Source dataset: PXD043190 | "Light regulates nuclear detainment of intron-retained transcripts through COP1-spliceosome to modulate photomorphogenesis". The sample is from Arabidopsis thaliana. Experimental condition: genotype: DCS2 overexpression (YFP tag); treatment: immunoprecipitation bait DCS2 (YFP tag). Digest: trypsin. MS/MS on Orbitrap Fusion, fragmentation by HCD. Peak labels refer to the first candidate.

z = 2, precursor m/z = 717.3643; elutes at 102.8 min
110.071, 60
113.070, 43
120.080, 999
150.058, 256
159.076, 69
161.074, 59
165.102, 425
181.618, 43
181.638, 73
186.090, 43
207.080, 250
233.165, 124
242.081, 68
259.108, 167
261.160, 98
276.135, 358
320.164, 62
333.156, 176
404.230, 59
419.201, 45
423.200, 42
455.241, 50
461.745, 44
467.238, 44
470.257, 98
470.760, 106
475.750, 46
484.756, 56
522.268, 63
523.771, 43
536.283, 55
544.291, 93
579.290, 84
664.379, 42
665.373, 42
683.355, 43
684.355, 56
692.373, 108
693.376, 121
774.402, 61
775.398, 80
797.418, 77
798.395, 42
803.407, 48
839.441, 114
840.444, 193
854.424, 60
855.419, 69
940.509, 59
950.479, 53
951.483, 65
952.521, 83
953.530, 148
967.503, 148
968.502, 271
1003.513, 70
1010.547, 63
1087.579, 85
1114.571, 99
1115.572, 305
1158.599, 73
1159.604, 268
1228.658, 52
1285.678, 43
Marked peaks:
mz,ion
110.07,immonium H
120.08,immonium F
150.06,y1
207.08,y2
233.17,LF-CO internal
259.11,b2-NH3
261.16,LF internal
276.14,b2
320.16,y3
333.16,b3
419.20,b8-NH3++
423.20,VEHG internal
455.24,HGLF internal
467.24,y4
774.40,y7
854.42,b8
950.48,b9-NH3
967.50,b9
1114.57,b10
1158.60,y11
Potential peptides:
1. FQGVVEHGLFLGM 99%
Molecular formula: C67H100N16O17S; Monoisotopic mass: 1432.7173 Da; Precursor mass error: -2.3 ppm; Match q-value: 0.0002; Precursor neutral mass: 1432.714 Da; Order not shown by the fragments: F1-Q2, V4-E6, H7-G8